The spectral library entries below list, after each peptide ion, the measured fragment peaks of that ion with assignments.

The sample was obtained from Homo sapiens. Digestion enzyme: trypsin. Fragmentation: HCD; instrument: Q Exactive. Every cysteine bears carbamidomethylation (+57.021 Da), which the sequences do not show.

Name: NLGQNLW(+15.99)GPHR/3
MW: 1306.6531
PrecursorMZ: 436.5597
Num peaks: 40
120.0814 287
129.1029 342
136.0763 812
147.1134 234
155.1185 143
157.1343 171
159.1133 261
175.0873 310
175.1196 704 y1
183.1136 180
186.0882 172
187.1085 248
199.1813 412
200.1402 633 a2
203.1187 145
209.1041 288
228.1352 157 b2
234.1454 148
235.1448 784
244.1663 150
263.1399 214
282.1823 170
390.2360 172
419.2053 400
461.2736 530
466.2538 494 y4
496.2534 253
506.2841 267
546.3266 142
574.3584 478
593.2545 191
609.3379 999
668.3289 312 y5
687.4420 524
743.4445 213
760.4232 222
774.4745 669
803.4645 158
874.5027 267
895.4556 188 y7
ID confidence: 90%

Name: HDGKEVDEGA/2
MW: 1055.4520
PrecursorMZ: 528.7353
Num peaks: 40
129.1028 999
147.0769 479 y2
169.0976 97
175.1197 102
215.1035 181 int. VD
217.0827 239 int. DE-CO
245.0775 488 int. DE
253.0941 593 b2
258.1096 299 y3-H2O
302.1003 108 int. DEG
319.6681 319
327.1442 164
333.6654 114 b6++
341.6450 179
348.1789 99
368.1767 105
377.7619 212
391.1795 348 b7++
438.2119 115 b4
441.7030 270
446.6951 101 b8-H2O++
455.7013 285 b8++
460.9673 97
484.2103 197 b9++
493.2164 222
519.7305 374 p-H2O++
549.2439 344 b5-H2O
567.2535 110 b5
633.3237 107
644.2925 108
666.3221 472 b6
678.2905 119
690.9467 294
691.8808 473
769.9843 106
781.3508 320 b7
804.3753 233 y8
910.3951 119 b8
919.4033 233 y9
959.4792 101
ID confidence: 99%